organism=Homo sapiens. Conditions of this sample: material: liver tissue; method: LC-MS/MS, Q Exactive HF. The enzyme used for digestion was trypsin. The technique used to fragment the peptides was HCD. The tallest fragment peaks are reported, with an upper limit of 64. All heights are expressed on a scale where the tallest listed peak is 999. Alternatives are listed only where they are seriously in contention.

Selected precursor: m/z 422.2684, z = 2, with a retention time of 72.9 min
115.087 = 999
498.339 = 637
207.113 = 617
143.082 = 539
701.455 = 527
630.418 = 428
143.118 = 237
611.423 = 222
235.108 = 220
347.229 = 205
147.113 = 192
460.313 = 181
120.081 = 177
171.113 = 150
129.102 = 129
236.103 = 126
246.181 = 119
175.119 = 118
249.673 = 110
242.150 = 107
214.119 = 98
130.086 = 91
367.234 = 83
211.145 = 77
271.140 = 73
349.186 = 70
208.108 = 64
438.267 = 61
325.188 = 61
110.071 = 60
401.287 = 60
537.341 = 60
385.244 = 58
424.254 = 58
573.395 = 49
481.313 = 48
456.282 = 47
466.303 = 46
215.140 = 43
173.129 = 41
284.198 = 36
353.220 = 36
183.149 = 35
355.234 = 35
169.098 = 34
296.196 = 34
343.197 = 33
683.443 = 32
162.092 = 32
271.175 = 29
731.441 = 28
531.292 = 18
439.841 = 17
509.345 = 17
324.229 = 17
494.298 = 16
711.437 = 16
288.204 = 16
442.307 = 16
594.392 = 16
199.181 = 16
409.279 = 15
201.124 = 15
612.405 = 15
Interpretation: [+43.0058]-VAGILTVK (0.99)
Formula: C38H70N10O11; Monoisotopic mass: 842.5226 Da; Precursor mass error: -0.4 ppm; Explained intensity: 56%; Protein: Aconitate hydratase, mitochondrial (ACO2, Q99798); Organism: Homo sapiens; Residues the ladder does not order: none
Peak identities:
115.087 = 999 [a1]
498.339 = 637 [?]
207.113 = 617 [?]
143.082 = 539 [b1]
701.455 = 527 [y7]
630.418 = 428 [y6]
143.118 = 237 [int(GI-28)]
611.423 = 222 [?]
235.108 = 220 [?]
347.229 = 205 [y3]
147.113 = 192 [y1]
460.313 = 181 [y4]
120.081 = 177 [?]
171.113 = 150 [int(GI)]
129.102 = 129 [y1-18]
236.103 = 126 [?]
246.181 = 119 [y2]
175.119 = 118 [?]
249.673 = 110 [?]
242.150 = 107 [int(AGI)]
214.119 = 98 [b2]
130.086 = 91 [y1-17]
367.234 = 83 [?]
211.145 = 77 [?]
271.140 = 73 [b3]
349.186 = 70 [?]
208.108 = 64 [?]
438.267 = 61 [?]
325.188 = 61 [?]
110.071 = 60 [?]
401.287 = 60 [?]
537.341 = 60 [?]
385.244 = 58 [int(GILT)]
424.254 = 58 [?]
573.395 = 49 [y5]
481.313 = 48 [?]
456.282 = 47 [?]
466.303 = 46 [?]
215.140 = 43 [int(LT)]
173.129 = 41 [int(TV-28)]
284.198 = 36 [int(GIL)]
353.220 = 36 [?]
183.149 = 35 [?]
355.234 = 35 [int(AGIL)]
169.098 = 34 [?]
296.196 = 34 [?]
343.197 = 33 [?]
683.443 = 32 [y7-18]
162.092 = 32 [?]
271.175 = 29 [?]
731.441 = 28 [?]
531.292 = 18 [?]
439.841 = 17 [?]
509.345 = 17 [?]
324.229 = 17 [?]
494.298 = 16 [?]
711.437 = 16 [?]
288.204 = 16 [?]
442.307 = 16 [y4-18]
594.392 = 16 [?]
199.181 = 16 [?]
409.279 = 15 [?]
201.124 = 15 [int(TV)]
612.405 = 15 [y6-18]